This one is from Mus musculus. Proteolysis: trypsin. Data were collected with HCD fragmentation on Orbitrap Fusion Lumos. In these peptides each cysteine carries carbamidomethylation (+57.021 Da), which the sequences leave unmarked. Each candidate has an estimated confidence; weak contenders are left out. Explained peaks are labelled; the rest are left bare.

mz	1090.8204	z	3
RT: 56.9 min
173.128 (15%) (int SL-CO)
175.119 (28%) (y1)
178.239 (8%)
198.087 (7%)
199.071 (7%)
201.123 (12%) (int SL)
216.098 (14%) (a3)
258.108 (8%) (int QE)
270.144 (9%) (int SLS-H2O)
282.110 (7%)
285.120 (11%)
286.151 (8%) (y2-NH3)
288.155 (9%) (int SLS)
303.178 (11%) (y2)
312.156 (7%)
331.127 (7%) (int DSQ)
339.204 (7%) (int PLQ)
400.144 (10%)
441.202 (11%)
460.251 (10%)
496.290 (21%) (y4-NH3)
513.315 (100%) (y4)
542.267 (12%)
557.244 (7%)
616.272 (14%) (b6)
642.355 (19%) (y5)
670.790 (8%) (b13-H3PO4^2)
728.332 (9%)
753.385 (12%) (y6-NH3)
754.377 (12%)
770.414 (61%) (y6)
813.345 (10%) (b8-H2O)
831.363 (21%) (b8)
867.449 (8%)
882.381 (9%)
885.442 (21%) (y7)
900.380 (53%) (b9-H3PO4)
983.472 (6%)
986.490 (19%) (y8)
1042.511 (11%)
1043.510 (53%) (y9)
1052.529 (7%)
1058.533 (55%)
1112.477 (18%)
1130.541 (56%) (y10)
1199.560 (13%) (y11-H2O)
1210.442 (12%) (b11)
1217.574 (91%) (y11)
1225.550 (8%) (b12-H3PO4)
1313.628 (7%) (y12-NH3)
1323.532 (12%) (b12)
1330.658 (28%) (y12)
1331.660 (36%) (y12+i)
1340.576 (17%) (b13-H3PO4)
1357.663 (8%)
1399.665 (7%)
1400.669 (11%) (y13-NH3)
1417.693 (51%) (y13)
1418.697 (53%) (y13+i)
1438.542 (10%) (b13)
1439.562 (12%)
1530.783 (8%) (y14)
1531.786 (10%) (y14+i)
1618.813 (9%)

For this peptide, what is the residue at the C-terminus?
Residue: arginine (R).

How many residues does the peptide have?
30 amino acid residues.

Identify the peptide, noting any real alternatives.
  GDADTRTNS(+79.97)PDLDSQSLSLSSGTDQEPLQR [0.95]

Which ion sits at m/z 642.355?
m/z 642.355 is labelled y5, which refers to the last 5 residues (EPLQR), charge 1+.

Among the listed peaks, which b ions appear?
b6, b8, b11, b12 and b13.

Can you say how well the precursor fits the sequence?
Computed m/z 1090.8180, giving +2.2 ppm error.